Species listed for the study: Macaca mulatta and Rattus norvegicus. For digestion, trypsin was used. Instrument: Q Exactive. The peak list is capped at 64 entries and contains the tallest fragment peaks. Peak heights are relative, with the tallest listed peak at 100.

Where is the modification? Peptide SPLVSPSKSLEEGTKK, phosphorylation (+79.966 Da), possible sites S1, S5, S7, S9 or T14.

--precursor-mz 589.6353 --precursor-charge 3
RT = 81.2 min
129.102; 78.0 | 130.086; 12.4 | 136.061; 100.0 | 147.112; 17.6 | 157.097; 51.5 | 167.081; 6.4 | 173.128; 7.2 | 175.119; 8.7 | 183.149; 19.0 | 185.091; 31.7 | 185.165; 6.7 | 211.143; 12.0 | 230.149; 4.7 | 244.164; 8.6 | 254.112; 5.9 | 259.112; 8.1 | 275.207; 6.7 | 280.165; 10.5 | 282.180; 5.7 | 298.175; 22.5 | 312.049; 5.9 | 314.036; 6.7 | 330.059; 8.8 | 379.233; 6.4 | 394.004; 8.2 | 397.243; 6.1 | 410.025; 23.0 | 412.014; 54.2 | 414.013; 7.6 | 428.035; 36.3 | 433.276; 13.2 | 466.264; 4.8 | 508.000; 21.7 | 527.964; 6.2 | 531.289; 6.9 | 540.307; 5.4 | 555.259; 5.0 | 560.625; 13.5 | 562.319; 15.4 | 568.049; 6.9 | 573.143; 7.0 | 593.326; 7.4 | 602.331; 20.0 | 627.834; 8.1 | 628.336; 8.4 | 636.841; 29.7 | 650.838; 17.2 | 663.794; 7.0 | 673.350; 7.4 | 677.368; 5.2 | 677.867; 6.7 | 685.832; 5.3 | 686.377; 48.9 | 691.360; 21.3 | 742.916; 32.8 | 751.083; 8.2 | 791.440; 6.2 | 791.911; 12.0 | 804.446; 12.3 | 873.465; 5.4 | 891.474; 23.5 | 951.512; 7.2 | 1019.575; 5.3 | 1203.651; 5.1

Site = S5; peptide = SPLVS(ph)PSKSLEEGTKK. The observation of y11 2+ at 602.331 and y11 at 1203.651 is consistent with S5 and inconsistent with S7. Modification at S5 explains b2 at 185.091, b3 at 298.175 and y14 2+ at 791.911; modification at S1 does not. Judged by y11 2+ at 602.331, y8 at 891.474 and y9 at 1019.575, the fit is to S5 and not to S9.

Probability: 0.99
Peak identities:
ion	m/z
y1	147.112
y2	275.207
y4	433.276
y5	562.319
y6	691.360
y7	804.446
y8	891.474
y9	1019.575
y11	1203.651
y11 2+	602.331
y12 2+	685.832
y14 2+	791.911
y15 3+	560.625
b2	185.091
b3	298.175
b4	397.243
y1-H2O	129.102
y1-NH3	130.086
y6-H2O	673.350
y8-H2O	873.465
y11-H2O 2+	593.326
y12-H3PO4 2+	636.841
y13-H3PO4 2+	686.377
y14-H3PO4 2+	742.916
y15-H3PO4 2+	791.440
b2-H2O	167.081
b3-H2O	280.165
b4-H2O	379.233
b5-H3PO4	466.264
a2	157.097
internal PL-CO	183.149
internal PL	211.143
internal TK	230.149